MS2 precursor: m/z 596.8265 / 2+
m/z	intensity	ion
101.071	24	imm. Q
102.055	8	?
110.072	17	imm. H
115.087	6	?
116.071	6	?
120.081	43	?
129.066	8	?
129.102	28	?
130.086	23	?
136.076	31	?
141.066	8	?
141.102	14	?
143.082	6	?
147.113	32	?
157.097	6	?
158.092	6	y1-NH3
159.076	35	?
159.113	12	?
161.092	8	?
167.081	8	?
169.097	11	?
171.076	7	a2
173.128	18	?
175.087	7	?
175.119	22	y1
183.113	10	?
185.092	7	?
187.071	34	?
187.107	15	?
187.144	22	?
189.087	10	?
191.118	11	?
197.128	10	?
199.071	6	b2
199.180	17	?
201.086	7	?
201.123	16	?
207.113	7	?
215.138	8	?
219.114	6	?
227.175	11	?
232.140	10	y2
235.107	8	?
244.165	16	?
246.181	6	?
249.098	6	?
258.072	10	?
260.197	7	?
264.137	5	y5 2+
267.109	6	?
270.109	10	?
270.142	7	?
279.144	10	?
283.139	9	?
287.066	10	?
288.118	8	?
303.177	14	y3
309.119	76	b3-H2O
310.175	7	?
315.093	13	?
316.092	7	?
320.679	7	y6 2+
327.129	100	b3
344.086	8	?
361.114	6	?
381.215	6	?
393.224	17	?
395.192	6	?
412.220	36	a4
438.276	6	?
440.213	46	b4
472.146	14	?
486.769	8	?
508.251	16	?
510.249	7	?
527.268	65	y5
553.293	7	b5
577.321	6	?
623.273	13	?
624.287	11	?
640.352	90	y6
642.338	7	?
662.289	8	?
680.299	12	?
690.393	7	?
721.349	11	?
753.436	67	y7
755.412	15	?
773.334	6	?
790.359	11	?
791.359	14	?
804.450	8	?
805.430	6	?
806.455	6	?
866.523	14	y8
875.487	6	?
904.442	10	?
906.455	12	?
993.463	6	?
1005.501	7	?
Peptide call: [Gln->pyro-Glu]-QSQIILSHAGR
Confidence: almost certain
Modified residues: cyclisation to pyroglutamate on the N-terminus | Monoisotopic mass: 1191.6360 Da | Intensity explained: 40% | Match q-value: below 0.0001 | Neutral mass: 1191.638 Da | Residues the ladder does not order: Q1-S2, S7-H8

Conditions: The analysed material came from Drosophila melanogaster. The sample was digested using trypsin. Spectra were acquired by HCD fragmentation; the instrument was Q Exactive.